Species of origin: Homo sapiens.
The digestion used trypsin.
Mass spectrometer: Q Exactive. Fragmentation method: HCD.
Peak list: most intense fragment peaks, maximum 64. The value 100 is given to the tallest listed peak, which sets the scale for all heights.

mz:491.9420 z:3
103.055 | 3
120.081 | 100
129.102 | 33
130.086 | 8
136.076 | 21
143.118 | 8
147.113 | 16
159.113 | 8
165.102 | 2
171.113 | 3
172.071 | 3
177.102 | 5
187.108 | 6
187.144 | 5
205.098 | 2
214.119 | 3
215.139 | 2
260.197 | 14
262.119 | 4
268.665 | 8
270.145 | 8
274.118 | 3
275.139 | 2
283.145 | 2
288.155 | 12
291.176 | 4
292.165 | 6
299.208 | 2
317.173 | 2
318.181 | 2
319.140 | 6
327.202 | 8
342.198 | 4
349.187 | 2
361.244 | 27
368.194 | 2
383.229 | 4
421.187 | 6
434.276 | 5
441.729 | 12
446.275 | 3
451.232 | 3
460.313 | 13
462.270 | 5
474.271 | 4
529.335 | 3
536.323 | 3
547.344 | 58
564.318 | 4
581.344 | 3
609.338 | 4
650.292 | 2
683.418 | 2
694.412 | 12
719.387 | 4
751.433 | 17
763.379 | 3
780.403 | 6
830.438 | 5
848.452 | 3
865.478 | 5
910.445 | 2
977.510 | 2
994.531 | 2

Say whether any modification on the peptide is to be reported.
No modifications to list.

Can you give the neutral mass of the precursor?
1472.804 Da, calculated as (m/z − 1.00728) × 3.

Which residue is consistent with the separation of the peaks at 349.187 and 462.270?
Observed 113.083, residue mass 113.084, matched to leucine or isoleucine (L/I).

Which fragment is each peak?
immonium F 120.081, y1-H2O 129.102, y1-NH3 130.086, immonium Y 136.076, int(GI-CO) 143.118, y1 147.113, int(SV-CO) 159.113, int(GI) 171.113, int(NG) 172.071, int(GF-CO) 177.102, int(SV) 187.108, int(TL-CO) 187.144, int(GF) 205.098, int(TL) 215.139, y2 260.197, int(FN) 262.119, int(SVT-H2O) 270.145, b2-NH3 275.139, int(SVT) 288.155, b2 292.165, int(KGI) 299.208, int(GIF) 318.181, int(FNG) 319.140, b3 349.187, y3 361.244, a4 434.276, int(KGIF) 446.275, y4 460.313, b4 462.270, y5-H2O 529.335, y5 547.344, a5 581.344, b5 609.338, y6 694.412, y7 751.433, b7-NH3 763.379, b7 780.403, y8-NH3 848.452, y8 865.478, b8-NH3 910.445, y9-H2O 994.531

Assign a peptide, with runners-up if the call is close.
YKGIFNGFSVTLK
Match confidence: 99%

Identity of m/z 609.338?
The signal at m/z 609.338 corresponds to b5, namely the first 5 residues (YKGIF), charge 1+.

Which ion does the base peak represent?
Ion immonium F is the peak at m/z 120.081: the immonium ion of phenylalanine.

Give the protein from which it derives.
Solute carrier family 25 member 3 (SLC25A3, Q00325), residues 100 to 112.